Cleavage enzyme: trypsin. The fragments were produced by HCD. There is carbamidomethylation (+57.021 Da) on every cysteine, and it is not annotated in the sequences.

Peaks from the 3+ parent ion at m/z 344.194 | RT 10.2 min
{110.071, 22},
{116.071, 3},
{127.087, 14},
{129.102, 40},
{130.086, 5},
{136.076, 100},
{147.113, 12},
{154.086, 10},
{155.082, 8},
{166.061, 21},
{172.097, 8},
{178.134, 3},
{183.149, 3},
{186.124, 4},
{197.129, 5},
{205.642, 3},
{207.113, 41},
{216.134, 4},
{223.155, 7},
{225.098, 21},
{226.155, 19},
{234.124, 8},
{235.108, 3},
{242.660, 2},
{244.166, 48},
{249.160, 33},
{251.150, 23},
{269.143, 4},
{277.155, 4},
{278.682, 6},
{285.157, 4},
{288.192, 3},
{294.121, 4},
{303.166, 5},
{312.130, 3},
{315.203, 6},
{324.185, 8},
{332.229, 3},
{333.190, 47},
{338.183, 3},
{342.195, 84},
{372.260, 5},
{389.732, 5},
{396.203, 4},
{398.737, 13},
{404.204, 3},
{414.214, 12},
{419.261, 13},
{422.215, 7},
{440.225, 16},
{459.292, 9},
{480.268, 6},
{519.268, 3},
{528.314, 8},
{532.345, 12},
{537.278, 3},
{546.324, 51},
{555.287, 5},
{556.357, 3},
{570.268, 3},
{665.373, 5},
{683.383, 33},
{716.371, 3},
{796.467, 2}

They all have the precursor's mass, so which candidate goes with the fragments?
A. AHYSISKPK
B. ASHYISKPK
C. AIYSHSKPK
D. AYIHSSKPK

D
Number of matched b and y ions: 5 for A, 5 for B, 7 for C and 11 for D.

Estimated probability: 99%
Explained peaks:
y1: 147.113
y2: 244.166
y3: 372.260
y4: 459.292
y5: 546.324
y6: 683.383
y6²⁺: 342.195
y7: 796.467
y7²⁺: 398.737
y8²⁺: 480.268
b2: 235.108
y1-H2O: 129.102
y1-NH3: 130.086
y2-H2O: 226.155
y5-H2O: 528.314
y6-H2O: 665.373
y6-H2O²⁺: 333.190
y7-H2O²⁺: 389.732
b4-H2O²⁺: 234.124
a2: 207.113
int SK: 216.134
int IH-CO: 223.155
int HS: 225.098
int YI-CO: 249.160
int IH: 251.150
int YI: 277.155
int SSK-H2O: 285.157
int HSS-H2O: 294.121
int SSK: 303.166
int HSS: 312.130
int IHS: 338.183
int YIH: 414.214
int HSSK: 440.225
imm H: 110.071
imm Y: 136.076